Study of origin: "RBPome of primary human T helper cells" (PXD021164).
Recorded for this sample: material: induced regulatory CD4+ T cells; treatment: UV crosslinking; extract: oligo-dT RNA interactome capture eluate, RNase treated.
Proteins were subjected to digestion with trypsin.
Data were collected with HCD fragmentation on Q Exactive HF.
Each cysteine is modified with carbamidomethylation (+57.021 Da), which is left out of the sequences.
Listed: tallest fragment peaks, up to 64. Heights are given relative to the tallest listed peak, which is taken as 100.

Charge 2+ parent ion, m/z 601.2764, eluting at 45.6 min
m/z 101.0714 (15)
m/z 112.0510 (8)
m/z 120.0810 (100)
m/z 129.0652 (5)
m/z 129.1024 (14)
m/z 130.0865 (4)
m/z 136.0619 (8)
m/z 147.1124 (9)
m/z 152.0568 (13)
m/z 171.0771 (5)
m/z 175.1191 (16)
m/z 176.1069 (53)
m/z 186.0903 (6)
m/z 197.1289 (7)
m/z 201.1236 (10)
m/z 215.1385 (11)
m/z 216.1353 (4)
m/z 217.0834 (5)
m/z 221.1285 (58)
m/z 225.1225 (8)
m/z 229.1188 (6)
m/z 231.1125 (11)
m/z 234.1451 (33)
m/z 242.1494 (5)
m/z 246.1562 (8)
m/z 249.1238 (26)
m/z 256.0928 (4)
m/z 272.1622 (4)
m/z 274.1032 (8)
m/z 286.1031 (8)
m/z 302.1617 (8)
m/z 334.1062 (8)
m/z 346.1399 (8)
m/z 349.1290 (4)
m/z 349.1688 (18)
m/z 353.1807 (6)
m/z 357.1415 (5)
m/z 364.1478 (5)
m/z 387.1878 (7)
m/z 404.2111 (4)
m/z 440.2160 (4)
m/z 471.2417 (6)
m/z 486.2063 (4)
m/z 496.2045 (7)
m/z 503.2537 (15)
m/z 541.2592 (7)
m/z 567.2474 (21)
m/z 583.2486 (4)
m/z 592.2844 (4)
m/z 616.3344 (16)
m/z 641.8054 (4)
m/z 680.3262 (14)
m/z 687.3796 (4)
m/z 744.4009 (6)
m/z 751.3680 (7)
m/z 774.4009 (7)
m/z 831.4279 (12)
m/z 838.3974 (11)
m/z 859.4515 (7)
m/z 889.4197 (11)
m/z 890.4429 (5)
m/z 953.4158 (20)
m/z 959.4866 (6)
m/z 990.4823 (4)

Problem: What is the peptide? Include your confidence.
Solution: FTDSAIAM[Oxidation]N[Deamidated]SK (0.99)

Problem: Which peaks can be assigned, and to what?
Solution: 147.1124 [y_1], 234.1451 [y_2], 349.1688 [y_3], 496.2045 [y_4], 567.2474 [y_5], 680.3262 [y_6], 751.3680 [y_7], 838.3974 [y_8], 953.4158 [y_9], 249.1238 [b_2], 364.1478 [b_3], 129.1024 [y_1-H2O], 130.0865 [y_1-NH3], 216.1353 [y_2-H2O], 774.4009 [y_8-CH4SO], 889.4197 [y_9-CH4SO], 231.1125 [b_2-H2O], 346.1399 [b_3-H2O], 221.1285 [a_2], 217.0834 [int. TD], 256.0928 [int. DSA-H2O], 272.1622 [int. SAI], 274.1032 [int. DSA], 334.1062 [int. AM[Oxidation]N[Deamidated]], 387.1878 [int. DSAI], 120.0810 [imm F]

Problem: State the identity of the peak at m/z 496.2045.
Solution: At m/z 496.2045: y_4, corresponding to the last 4 residues (MNSK), charge 1+.